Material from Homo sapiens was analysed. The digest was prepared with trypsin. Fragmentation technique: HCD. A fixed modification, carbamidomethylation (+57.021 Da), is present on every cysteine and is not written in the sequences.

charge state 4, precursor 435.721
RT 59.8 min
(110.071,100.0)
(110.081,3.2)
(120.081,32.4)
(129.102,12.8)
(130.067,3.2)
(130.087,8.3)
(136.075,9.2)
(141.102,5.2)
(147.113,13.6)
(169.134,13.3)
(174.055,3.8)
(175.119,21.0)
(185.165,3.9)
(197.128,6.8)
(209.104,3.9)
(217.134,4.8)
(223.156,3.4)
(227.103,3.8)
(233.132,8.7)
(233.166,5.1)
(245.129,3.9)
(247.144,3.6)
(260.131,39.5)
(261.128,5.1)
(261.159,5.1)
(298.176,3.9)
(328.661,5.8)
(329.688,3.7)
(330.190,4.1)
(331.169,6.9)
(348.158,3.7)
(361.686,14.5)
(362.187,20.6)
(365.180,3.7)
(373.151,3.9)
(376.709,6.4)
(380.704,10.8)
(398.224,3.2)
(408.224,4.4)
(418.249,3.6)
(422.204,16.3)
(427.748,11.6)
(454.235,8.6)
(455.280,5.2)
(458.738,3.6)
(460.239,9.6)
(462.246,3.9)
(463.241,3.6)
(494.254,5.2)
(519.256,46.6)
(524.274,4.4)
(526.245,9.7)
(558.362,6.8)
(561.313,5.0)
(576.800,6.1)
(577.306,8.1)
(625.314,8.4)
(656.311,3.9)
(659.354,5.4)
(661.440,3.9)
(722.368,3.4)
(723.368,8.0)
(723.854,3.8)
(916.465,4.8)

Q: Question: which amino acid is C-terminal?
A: Lysine, K.

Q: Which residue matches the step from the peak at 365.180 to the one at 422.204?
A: A residue mass of 57.021, that of glycine (G), matches the observed gap of 57.024.

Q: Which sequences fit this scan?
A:
1. M(ox)LTPEHVFIHPGW(diox)K - strong, 85%
2. MLTP(ox)EHVFIHPGW(diox)K - very weak, 5%
Too few site-determining ions to place the modification firmly.

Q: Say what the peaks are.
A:
Imm-H	110.071
y4	519.256
y4++	260.131
Imm-F	120.081
y3	422.204
y1	147.113
y1-H2O	129.102
y11+++	460.239
a2	233.132
y1-NH3	130.087
y9++ isotope	577.306
b2-CH4SO	197.128
y9++	576.800
y5++	328.661
b2	261.128
int(FI)	261.159
int(FI-CO)	233.166
y7	916.465
b5-CH4SO	524.274
int(PGW(diox))	373.151
y5	656.311
b3-CH4SO	298.176
int(PE)	227.103
y2	365.180
y2-NH3	348.158
y7++	458.738
int(VF)	247.144

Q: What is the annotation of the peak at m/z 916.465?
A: At m/z 916.465 the ion is y7, which denotes the last 7 residues (FIHPGWK), charge 1+.